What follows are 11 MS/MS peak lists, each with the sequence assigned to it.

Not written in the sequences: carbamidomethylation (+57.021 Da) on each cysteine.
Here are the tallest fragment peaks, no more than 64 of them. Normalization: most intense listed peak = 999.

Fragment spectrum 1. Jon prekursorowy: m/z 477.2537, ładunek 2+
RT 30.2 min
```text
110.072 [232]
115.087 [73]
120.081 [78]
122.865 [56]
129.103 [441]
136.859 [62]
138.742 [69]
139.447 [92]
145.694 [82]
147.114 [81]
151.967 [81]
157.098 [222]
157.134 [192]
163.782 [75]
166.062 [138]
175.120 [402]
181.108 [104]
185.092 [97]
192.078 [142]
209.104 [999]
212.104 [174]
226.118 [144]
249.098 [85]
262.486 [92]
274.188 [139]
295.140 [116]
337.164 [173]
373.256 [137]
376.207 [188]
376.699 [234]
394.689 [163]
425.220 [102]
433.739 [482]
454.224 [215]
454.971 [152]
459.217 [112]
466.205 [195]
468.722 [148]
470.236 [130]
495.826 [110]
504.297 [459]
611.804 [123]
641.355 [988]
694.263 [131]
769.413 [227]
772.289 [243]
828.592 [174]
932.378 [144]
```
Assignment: SPQHMVVR 99%
Modified residues: none
Mass error: +1.7 ppm
Taxon: Homo sapiens
Order taken from the database: none
Explained peaks: 641.355 y5+, 433.739 y7++, 504.297 y4+, 175.120 y1+, 376.699 y6-NH3++, 110.072 H immonium, 769.413 y6+, 157.098 a2+, 226.118 int. PQ, 274.188 y2+, 373.256 y3+, 295.140 b3-H2O+, 425.220 y7-NH3++, 185.092 b2+

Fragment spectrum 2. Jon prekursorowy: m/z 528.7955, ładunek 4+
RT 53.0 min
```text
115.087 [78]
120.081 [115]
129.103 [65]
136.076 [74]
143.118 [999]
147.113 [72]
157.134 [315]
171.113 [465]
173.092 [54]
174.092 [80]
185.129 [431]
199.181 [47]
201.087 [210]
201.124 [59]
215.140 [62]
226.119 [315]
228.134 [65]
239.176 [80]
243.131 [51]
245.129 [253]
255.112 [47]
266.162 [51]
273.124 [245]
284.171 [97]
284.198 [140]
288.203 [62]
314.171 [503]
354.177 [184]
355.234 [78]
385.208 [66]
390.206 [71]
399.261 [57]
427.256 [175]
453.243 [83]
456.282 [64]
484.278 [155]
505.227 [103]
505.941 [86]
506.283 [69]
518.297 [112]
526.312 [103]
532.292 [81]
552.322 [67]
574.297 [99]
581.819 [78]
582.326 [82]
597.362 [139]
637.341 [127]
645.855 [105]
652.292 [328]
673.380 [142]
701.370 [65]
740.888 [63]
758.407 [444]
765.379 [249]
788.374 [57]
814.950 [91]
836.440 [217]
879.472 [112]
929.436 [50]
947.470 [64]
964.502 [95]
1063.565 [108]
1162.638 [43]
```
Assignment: AVLAELPQQVVQYFKHKN 99%
Modified residues: none
Mass error: +0.1 ppm
Taxon: Homo sapiens
Order taken from the database: A1-V2, P7-Q8, K15-N18
Explained peaks: 143.118 a2+, 314.171 int. LAE, 171.113 b2+, 758.407 y12++, 185.129 int. LA, 157.134 int. LA-CO, 226.119 int. PQ, 836.440 y6+, 201.087 int. AE, 354.177 int. PQQ, 427.256 int. LAEL, 484.278 b5+, 673.380 y5+, 284.198 b3+, 597.362 b6+, 637.341 y10-NH3++, 120.081 F immonium, 879.472 y14++, 1063.565 y8+, 645.855 y10++, 526.312 y4+, 964.502 y7+, 814.950 y13++, 505.941 y12+++, 453.243 int. PQQV, 582.326 y9++ M+1, 532.292 y8++, 581.819 y9++, 355.234 b4+, 136.076 Y immonium, 228.134 int. QV, 701.370 y11-NH3++, 947.470 y7-NH3+, 456.282 a5+, 173.092 int. AE-CO, 266.162 int. KH, 1162.638 y9+

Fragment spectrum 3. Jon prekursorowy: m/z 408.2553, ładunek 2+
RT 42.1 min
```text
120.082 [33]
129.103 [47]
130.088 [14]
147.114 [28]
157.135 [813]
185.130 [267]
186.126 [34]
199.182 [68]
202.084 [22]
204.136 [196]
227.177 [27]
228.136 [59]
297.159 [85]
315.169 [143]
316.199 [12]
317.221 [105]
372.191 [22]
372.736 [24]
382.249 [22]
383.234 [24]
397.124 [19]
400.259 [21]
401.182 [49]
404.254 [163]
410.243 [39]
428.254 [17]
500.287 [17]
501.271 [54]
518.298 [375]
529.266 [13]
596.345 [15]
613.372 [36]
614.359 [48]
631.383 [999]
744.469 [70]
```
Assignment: ALLNSLGK 99%
Modified residues: none
Mass error: +5.9 ppm
Taxon: Homo sapiens
Order taken from the database: none
Explained peaks: 631.383 y6+, 157.135 a2+, 518.298 y5+, 185.130 b2+, 204.136 y2+, 404.254 y4+, 315.169 int. LNS, 317.221 y3+, 297.159 int. LNS-H2O, 744.469 y7+, 199.182 int. LL-CO, 228.136 int. LN, 501.271 y5-NH3+, 614.359 y6-NH3+, 129.103 y1-H2O+, 613.372 y6-H2O+, 186.126 y2-H2O+, 147.114 y1+, 227.177 int. LL, 372.736 y7++, 372.191 int. NSLG, 202.084 int. NS, 500.287 y5-H2O+, 428.254 int. LLNS, 130.088 y1-NH3+

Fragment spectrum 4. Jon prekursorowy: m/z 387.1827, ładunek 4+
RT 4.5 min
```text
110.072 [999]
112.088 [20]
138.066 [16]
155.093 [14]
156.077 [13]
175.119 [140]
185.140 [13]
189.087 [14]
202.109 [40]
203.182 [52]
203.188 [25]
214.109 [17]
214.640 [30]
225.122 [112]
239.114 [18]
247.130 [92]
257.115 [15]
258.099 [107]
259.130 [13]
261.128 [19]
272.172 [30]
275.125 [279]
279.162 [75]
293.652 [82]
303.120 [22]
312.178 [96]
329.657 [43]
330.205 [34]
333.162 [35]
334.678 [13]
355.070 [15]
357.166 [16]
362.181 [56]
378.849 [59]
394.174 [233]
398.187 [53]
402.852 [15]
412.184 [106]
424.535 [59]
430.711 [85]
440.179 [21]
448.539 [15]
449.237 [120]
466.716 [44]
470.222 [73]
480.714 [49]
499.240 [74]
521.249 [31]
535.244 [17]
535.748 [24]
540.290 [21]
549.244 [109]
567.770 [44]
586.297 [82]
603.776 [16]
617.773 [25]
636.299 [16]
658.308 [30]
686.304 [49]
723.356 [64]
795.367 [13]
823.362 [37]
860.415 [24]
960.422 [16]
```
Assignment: HHHHHHHHHHR 99%
Modified residues: none
Mass error: +0.6 ppm
Order taken from the database: none
Explained peaks: 110.072 H immonium, 275.125 b2+, 394.174 b3-H2O+, 175.119 y1+, 449.237 y3+, 225.122 y3++, 549.244 b4+, 412.184 b3+, 312.178 y2+, 247.130 a2+, 430.711 y6++, 293.652 y4++, 586.297 y4+, 499.240 y7++, 470.222 y10+++, 723.356 y5+, 378.849 y8+++, 424.535 y9+++, 362.181 y5++, 686.304 b5+, 480.714 b7++, 567.770 y8++, 823.362 b6+, 333.162 y7+++, 521.249 a4+, 658.308 a5+, 617.773 b9++, 860.415 y6+, 112.088 R-NH3 immonium, 138.066 b2++, 960.422 b7+, 636.299 y9++, 257.115 b2-H2O+, 795.367 a6+

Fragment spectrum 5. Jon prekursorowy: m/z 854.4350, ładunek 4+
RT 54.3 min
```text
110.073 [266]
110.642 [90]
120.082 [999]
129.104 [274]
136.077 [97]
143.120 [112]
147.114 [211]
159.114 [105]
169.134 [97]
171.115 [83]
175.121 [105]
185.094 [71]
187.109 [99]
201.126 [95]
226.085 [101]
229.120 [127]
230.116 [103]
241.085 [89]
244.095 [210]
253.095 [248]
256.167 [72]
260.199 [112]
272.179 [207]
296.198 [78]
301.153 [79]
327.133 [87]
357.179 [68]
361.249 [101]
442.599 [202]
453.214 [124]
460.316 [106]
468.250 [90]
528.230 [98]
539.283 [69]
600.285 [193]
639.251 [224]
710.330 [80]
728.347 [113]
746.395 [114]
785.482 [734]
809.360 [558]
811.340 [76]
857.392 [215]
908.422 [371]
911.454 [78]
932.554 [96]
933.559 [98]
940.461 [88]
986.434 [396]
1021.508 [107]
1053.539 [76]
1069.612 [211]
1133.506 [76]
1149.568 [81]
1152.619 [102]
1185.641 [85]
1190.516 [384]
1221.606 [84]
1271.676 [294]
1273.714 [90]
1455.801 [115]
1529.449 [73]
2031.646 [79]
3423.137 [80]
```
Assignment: TVHDFQEEFGLDQTQALAISDHFPVEVTLK 99%
Modified residues: none
Mass error: +9.6 ppm
Taxon: Homo sapiens
Order taken from the database: T1-V2, H3-D4, L11-L17, A18-I19, S20-D21, P24-E26
Explained peaks: 120.082 F immonium, 785.482 y7+, 986.434 b8+, 1190.516 b10+, 1271.676 y11+, 129.104 y1-H2O+, 110.073 H immonium, 253.095 int. HD, 857.392 b7+, 1069.612 y9+, 147.114 y1+, 244.095 int. DQ, 600.285 b5+, 229.120 int. LD, 453.214 b4+, 1455.801 y13+, 728.347 b6+, 143.120 int. GL-CO, 260.199 y2+, 460.316 y4+, 230.116 int. QT, 361.249 y3+, 933.559 y8+ M+1, 528.230 int. HDFQ, 932.554 y8+, 201.126 b2+, 171.115 int. GL, 710.330 b6-H2O+, 301.153 int. TQA, 1133.506 b9+, 256.167 int. ALA, 357.179 int. LDQ

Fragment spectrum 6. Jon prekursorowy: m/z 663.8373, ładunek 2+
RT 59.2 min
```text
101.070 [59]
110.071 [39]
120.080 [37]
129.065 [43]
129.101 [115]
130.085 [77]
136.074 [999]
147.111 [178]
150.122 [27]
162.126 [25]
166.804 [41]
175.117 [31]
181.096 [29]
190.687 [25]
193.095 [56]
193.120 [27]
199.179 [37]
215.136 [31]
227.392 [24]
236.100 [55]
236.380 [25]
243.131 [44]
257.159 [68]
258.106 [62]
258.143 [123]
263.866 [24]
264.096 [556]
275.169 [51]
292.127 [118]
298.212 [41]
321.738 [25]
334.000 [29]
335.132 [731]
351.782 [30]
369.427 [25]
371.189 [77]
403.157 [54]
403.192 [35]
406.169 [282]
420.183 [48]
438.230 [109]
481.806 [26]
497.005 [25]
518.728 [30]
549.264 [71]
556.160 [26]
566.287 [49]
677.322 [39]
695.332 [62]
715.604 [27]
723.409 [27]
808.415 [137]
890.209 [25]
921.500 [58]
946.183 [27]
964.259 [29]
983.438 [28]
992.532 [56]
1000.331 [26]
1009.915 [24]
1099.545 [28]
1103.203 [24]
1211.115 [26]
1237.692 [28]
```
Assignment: [Carbamyl]-GYAALLEQYQK 99%
Modified residues: carbamylation on the N-terminus
Mass error: -1.1 ppm
Taxon: Homo sapiens
Order taken from the database: G1-Y2
Explained peaks: 136.074 Y immonium, 335.132 b3+, 264.096 b2+, 406.169 b4+, 147.111 y1+, 808.415 y6+, 258.143 y2-NH3+, 292.127 int. QY, 129.101 y1-H2O+, 438.230 y3+, 130.085 y1-NH3+, 371.189 int. LEQ, 549.264 y4-NH3+, 257.159 y2-H2O+, 695.332 y5+, 258.106 int. EQ, 101.070 Q immonium, 921.500 y7+, 992.532 y8+, 236.100 a2+, 275.169 y2+, 566.287 y4+, 420.183 int. QYQ, 243.131 int. LE, 298.212 int. ALL, 677.322 y5-H2O+, 215.136 int. LE-CO

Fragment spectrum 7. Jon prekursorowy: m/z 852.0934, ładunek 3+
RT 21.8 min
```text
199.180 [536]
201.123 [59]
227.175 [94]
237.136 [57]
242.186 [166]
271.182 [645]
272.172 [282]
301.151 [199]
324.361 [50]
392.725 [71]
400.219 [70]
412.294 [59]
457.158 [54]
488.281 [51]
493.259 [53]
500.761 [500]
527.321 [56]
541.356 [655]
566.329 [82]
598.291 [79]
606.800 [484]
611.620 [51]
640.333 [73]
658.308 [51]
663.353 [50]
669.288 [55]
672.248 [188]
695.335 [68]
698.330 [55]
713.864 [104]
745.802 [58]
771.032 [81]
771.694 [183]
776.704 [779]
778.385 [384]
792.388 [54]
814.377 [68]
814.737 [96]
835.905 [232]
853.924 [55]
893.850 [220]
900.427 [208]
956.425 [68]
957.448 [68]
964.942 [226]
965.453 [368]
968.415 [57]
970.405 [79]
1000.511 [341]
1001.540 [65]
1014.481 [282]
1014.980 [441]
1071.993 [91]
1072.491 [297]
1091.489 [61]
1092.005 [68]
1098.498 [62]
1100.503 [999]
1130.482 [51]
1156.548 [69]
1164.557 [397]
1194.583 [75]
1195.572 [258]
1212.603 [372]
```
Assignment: LLKGDVEEDETIPDSEQDIRPR 99%
Modified residues: none
Mass error: +1.0 ppm
Taxon: Homo sapiens
Order taken from the database: P13-D14, S15-E16, Q17-D18, I19-R20, P21-R22
Explained peaks: 1100.503 y19++, 776.704 y20+++, 541.356 y4+, 271.182 y4++, 199.180 a2+, 500.761 y8++, 606.800 y10++, 1014.980 y17++ M+1, 1164.557 y20++, 778.385 y13++, 1212.603 y10+, 1000.511 y8+, 272.172 y2+, 1014.481 y17++, 1195.572 y10-NH3+, 835.905 y14++, 964.942 y16++, 900.427 y15++, 301.151 int. KGD, 672.248 int. PDSEQD, 242.186 int. LK, 713.864 y12++, 227.175 b2+, 1071.993 y18++, 598.291 y10-NH3++, 1194.583 y10-H2O+, 392.725 y6++, 400.219 int. KGDV, 1092.005 y19-NH3++, 956.425 y16-NH3++, 1098.498 y9-NH3+, 1091.489 y19-H2O++, 412.294 b4+, 527.321 b5+, 663.353 y11++

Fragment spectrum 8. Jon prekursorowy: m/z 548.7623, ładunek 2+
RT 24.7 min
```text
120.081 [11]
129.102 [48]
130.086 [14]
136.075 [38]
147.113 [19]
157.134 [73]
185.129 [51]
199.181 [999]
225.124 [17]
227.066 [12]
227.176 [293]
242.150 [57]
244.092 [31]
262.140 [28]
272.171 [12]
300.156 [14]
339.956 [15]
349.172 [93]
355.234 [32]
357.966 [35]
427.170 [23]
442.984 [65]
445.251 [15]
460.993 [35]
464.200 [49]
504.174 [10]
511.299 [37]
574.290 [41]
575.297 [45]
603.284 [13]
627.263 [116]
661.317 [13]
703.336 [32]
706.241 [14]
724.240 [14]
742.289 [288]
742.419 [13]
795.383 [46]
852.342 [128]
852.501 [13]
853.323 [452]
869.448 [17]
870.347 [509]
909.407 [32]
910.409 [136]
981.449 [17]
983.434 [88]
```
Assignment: IIQDYDSDK 99%
Modified residues: none
Mass error: +1.5 ppm
Order taken from the database: none
Explained peaks: 199.181 a2+, 870.347 y7+, 853.323 y7-NH3+, 227.176 b2+, 742.289 y6+, 852.342 y7-H2O+, 627.263 y5+, 349.172 y3+, 983.434 y8+, 242.150 int. IQ, 464.200 y4+, 129.102 y1-H2O+, 136.075 Y immonium, 355.234 b3+, 244.092 int. QD, 262.140 y2+, 147.113 y1+, 130.086 y1-NH3+

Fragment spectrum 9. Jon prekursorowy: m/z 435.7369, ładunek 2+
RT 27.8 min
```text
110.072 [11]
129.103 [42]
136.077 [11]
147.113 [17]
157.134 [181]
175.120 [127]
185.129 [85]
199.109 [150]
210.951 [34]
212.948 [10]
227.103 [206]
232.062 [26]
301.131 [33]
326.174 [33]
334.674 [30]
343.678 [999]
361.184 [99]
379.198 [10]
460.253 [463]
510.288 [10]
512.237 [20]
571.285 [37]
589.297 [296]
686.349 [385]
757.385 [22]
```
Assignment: LAPEVADR 99%
Modified residues: none
Mass error: -1.6 ppm
Order taken from the database: A6-D7
Explained peaks: 343.678 y6++, 460.253 y4+, 686.349 y6+, 589.297 y5+, 227.103 int. PE, 157.134 a2+, 199.109 int. PE-CO, 175.120 y1+, 361.184 y3+, 185.129 b2+, 571.285 y5-H2O+, 326.174 int. PEV, 334.674 y6-H2O++, 757.385 y7+, 512.237 int. PEVAD, 379.198 y7++

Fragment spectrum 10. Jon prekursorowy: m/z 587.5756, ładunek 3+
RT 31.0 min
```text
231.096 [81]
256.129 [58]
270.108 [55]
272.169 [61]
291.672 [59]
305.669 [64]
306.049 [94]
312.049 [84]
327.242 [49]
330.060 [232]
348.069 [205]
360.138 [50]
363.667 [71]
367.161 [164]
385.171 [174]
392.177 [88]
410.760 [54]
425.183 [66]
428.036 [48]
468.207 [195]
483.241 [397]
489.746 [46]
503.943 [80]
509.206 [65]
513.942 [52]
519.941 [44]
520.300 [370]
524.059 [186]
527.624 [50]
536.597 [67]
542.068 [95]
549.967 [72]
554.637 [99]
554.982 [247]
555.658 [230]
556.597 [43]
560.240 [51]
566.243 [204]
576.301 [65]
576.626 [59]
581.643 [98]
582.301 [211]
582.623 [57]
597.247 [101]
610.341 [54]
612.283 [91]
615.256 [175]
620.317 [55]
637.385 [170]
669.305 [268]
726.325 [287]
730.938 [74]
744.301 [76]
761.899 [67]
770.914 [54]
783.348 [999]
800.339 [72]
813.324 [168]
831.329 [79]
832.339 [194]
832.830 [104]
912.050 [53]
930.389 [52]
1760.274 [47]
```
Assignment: PGTETEESM[Oxidation]GGGEGNHR 99%
Modified residues: oxidation on M9
Mass error: -1.0 ppm
Taxon: Homo sapiens
Order taken from the database: G2-T3, T5-E6, G14-R17
Explained peaks: 783.348 y8+, 483.241 y4+, 726.325 y7+, 669.305 y6+, 566.243 prec-CH4SO+++, 468.207 b5-H2O+, 832.339 y16++, 615.256 b6+, 385.171 b4+, 813.324 b8-H2O+, 367.161 b4-H2O+, 597.247 b6-H2O+, 612.283 y5+, 392.177 y8++, 231.096 int. TE, 831.329 b8+, 744.301 b7+, 800.339 y16-CH4SO++, 363.667 y7++, 509.206 y10++, 256.129 b3+, 930.389 y9+, 360.138 int. ETE

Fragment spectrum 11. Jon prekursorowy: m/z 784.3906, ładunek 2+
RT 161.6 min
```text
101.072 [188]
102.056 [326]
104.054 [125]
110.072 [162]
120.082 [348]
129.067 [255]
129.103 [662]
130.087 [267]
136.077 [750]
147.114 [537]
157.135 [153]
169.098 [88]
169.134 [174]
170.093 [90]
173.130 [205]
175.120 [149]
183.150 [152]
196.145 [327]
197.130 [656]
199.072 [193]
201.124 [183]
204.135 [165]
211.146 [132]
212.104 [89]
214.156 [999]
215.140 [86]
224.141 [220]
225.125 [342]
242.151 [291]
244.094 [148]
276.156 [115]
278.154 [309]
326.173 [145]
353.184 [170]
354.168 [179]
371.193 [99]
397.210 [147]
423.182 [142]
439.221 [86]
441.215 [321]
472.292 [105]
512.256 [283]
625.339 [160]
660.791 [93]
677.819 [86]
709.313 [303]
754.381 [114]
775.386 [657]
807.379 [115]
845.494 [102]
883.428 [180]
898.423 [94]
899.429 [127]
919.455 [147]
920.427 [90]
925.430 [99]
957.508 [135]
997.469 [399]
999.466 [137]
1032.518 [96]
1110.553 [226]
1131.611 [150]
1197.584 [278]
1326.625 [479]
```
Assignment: QIESLNEELAYMK 99%
Modified residues: none
Mass error: +4.3 ppm
Order taken from the database: Q1-I2
Explained peaks: 214.156 a2+, 136.077 Y immonium, 129.103 y1-H2O+, 775.386 prec-H2O++, 147.114 y1+, 1326.625 y11+, 997.469 y8+, 225.125 b2-NH3+, 102.056 E immonium, 441.215 y3+, 278.154 y2+, 242.151 b2+, 512.256 y4+, 1197.584 y10+, 130.087 y1-NH3+, 1110.553 y9+, 224.141 b2-H2O+, 173.130 int. SL-CO, 101.072 a1+, 201.124 int. SL, 883.428 y7+, 354.168 b3-NH3+, 353.184 b3-H2O+, 625.339 y5+, 244.094 int. NE, 104.054 M immonium, 754.381 y6+, 925.430 b8-H2O+, 371.193 b3+

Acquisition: The biological source of the sample is Homo sapiens. Peptide fragmentation: HCD.